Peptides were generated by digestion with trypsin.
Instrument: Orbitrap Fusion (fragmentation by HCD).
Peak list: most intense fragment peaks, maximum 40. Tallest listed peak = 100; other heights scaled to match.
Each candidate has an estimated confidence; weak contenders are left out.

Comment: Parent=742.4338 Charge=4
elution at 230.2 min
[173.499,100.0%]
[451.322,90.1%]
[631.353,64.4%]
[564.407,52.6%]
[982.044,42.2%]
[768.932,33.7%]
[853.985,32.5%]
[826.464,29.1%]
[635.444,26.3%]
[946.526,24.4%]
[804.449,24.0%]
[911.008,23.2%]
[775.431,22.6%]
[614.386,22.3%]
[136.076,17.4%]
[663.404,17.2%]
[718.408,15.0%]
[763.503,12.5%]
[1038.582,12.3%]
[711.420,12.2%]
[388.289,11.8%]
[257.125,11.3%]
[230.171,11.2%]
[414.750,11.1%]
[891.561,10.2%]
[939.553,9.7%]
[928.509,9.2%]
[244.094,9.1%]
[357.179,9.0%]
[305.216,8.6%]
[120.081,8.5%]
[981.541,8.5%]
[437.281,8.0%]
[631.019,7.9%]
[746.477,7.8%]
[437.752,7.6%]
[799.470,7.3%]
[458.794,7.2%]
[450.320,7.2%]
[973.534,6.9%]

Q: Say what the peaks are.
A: y1 at 451.322, y2 at 564.407, y3 at 635.444, y4 at 763.503, y5 at 891.561, b5 at 718.408, b6 at 775.431, b9^2+ at 711.420, b10^2+ at 768.932, b11^2+ at 804.449, b12^2+ at 853.985, b13^2+ at 911.008, b14^2+ at 946.526, b15^2+ at 982.044, b16^2+ at 1038.582, y4-17 at 746.477, b15-17^2+ at 973.534, GAD internal at 244.094, QQ internal at 257.125, LGAD internal at 357.179, tag ion at 305.216

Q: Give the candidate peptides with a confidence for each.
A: (tmtpro)-GLGADGVDK(tmtpro)DAVNAAIQQAIK(tmtpro)
ID confidence: almost certain
Close rivals: -

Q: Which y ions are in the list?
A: y1, y2, y3, y4 and y5.

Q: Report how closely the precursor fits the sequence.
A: A theoretical m/z of 742.4327 puts the error at +1.4 ppm.

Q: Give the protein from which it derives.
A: Cytoplasmic 60S subunit biogenesis factor ZNF622 (Znf622, Q91VY9), residues 119 to 139 (shared; other genes: 1).